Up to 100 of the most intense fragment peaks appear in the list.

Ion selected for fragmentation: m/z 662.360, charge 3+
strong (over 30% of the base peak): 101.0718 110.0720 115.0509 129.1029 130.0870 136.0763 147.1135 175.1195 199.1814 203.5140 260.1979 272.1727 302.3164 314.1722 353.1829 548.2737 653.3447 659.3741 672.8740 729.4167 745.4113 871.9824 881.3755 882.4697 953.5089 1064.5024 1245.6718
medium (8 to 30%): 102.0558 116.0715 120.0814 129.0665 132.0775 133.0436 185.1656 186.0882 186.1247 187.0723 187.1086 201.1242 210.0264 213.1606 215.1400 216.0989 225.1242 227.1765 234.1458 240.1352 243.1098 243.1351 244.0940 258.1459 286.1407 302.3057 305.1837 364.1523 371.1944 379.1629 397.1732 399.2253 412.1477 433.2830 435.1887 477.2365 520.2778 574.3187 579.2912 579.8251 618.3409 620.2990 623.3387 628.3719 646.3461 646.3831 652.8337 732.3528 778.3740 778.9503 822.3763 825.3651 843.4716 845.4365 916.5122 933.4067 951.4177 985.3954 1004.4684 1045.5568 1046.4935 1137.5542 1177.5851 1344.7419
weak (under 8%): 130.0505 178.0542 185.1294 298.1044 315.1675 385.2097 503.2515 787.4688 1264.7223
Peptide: GGQGEVIVSIEEKPKEASK
Match probability: 99%
Molecular formula: C85H145N23O31; Calculated monoisotopic mass: 1984.0477 Da; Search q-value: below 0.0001; Taxon: Bos taurus; Observed mass: 1984.058 Da
Assignments: 101.07 = imm(Q); 129.10 = y1-H2O; 147.11 = y1; 729.42 = y13++; 871.98 = y16++; 115.05 = b2; 659.37 = y6; 130.09 = y1-NH3; 1245.67 = y11; 672.87 = y12++; 243.11 = b3; 778.95 = y14++; 399.23 = int GEVI; 1045.56 = y9; 1344.74 = y12; 623.34 = y11++; 286.14 = int GEV; 579.83 = y10++; 843.47 = y15++; 102.06 = imm(E); 412.15 = b5-NH3; 305.18 = y3; 234.15 = y2; 916.51 = y8; 787.47 = y7

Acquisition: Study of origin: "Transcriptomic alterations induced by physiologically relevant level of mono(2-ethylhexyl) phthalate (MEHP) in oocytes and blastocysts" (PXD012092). Sample species: Bos taurus. The sample: material: in vitro matured oocytes (pool of 200). Proteolytic enzyme: trypsin. Mass spectrometer: Q Exactive.